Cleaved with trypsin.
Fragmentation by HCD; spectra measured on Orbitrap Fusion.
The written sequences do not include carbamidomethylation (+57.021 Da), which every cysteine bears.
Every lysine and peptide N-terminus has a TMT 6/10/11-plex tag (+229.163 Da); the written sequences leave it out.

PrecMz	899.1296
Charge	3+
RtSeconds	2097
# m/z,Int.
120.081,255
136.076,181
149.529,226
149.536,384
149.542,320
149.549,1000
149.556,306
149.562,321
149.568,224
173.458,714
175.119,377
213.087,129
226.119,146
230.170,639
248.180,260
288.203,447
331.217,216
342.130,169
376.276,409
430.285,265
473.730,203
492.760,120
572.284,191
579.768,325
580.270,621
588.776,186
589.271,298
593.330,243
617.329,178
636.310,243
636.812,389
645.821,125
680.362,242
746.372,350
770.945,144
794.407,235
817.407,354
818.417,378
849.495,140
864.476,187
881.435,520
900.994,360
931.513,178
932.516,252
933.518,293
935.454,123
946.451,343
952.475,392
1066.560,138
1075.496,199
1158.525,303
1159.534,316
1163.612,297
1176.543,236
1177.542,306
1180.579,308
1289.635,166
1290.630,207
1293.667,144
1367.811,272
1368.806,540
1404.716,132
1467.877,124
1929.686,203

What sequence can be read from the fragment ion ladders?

Precursor neutral mass is 2694.367 Da (m/z 899.1296, charge state 3+).

The y-ion series, read from the C-terminus, with a start of 19.018 (water plus a proton):
y1 376.276: +357.258 = K(+229.16)
y3 593.330: +217.054 = a gap that fits C(+57.02) + G (order open)
y4 680.362: +87.032 = S
y5 794.407: +114.045 = N
y6 881.435: +87.028 = S
y7 952.475: +71.040 = A
y9 1180.579: +228.104 = a gap that fits D + L/I, or E + V, or M + P, or N + N (order open)
y10 1293.667: +113.088 = L/I
From the end of the y ladder to the whole peptide (MH+): 1401.71 = a stretch of undetermined residues

The b ladder begins at 1.007 (a proton) and is read from the N-terminus:
b? 617.329: +616.322 = a stretch of undetermined residues
b? 746.372: +129.043 = E
b? 817.407: +71.035 = A
b? 946.451: +129.044 = E
b? 1075.496: +129.045 = E
b? 1176.543: +101.047 = T
b? 1289.635: +113.092 = L/I

Joining the ladders at b 1289.635 and y 1293.667: 113.08 = L/I

Reading, N- to C-terminus: [gap 616.322]EAEETLLL[gap 228.104]ASNS[gap 217.054]K (unresolved stretches are given as masses). Read L as L or I.

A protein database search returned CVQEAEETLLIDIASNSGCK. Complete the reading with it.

616.322 = [TMT6plex]-C[Carbamidomethyl]VQ (calculated 616.321)
228.104 = DI (calculated 228.111)
217.054 = GC[Carbamidomethyl] (calculated 217.052)
Its calculated mass is 2694.361 Da, and the precursor gives 2694.367.

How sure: 99%
Marked peaks:
* 376.276 = y1
* 593.330 = y3
* 680.362 = y4
* 794.407 = y5
* 881.435 = y6
* 952.475 = y7
* 1180.579 = y9
* 1293.667 = y10
* 617.329 = b3
* 746.372 = b4
* 817.407 = b5
* 946.451 = b6
* 1075.496 = b7
* 1176.543 = b8
* 1289.635 = b9
* 935.454 = y7-NH3
* 1158.525 = b8-H2O
* 230.170 = intact tag
* 1159.534 = b8-H2O+i
* 1177.542 = b8+i
* 1290.630 = b9+i